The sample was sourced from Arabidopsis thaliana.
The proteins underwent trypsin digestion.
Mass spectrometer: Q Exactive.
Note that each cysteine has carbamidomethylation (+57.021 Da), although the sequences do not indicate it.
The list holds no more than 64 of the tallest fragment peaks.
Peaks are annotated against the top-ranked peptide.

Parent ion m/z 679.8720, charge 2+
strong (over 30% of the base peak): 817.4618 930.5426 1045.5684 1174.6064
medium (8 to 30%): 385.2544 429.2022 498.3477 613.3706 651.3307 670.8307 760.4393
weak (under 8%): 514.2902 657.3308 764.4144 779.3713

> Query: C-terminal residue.
Arginine (R).

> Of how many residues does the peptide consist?
The peptide has 12 residues.

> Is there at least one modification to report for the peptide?
No, there is none to report.

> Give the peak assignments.
y3 385.2544, b4 429.2022, y4 498.3477, y9-H2O++ 514.2902, y5 613.3706, y6 760.4393, y7 817.4618, y8 930.5426, y9 1045.5684, y10 1174.6064

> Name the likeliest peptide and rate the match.
1. ALEDIGFDLPIR - very high

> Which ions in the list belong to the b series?
b4.